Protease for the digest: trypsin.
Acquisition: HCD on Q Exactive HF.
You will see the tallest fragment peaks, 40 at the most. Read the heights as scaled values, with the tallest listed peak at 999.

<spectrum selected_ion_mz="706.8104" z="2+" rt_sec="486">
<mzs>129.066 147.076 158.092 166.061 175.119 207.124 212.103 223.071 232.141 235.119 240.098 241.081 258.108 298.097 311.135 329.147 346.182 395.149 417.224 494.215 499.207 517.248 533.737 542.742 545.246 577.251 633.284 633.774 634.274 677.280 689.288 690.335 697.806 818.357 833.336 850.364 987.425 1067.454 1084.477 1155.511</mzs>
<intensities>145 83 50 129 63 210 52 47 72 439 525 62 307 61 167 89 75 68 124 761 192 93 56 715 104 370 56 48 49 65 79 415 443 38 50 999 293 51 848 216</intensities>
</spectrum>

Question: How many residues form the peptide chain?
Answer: 12 residues long.

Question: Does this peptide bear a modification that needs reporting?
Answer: Yes. On the peptide: carbamidomethylation on C6 and carbamidomethylation on C8.

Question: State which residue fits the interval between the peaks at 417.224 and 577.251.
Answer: The residue matching the gap of 160.027 is cysteine (C) with carbamidomethylation, residue mass 160.031.

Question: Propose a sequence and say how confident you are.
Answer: EQAPHC[Carbamidomethyl]IC[Carbamidomethyl]ANGR, probability 0.99

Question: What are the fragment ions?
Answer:
- 175.119: y1
- 232.141: y2
- 346.182: y3
- 417.224: y4
- 577.251: y5
- 690.335: y6
- 850.364: y7
- 987.425: y8
- 494.215: y8++
- 1084.477: y9
- 542.742: y9++
- 1155.511: y10
- 258.108: b2
- 329.147: b3
- 158.092: y1-NH3
- 833.336: y7-NH3
- 633.774: y11-NH3++
- 240.098: b2-H2O
- 241.081: b2-NH3
- 311.135: b3-H2O
- 545.246: b5-H2O
- 818.357: b7-H2O
- 697.806: precursor-H2O++
- 207.124: internal PH-CO
- 235.119: internal PH
- 298.097: internal HC[Carbamidomethyl]
- 395.149: internal PHC[Carbamidomethyl]
- 634.274: y11-NH3++ iso1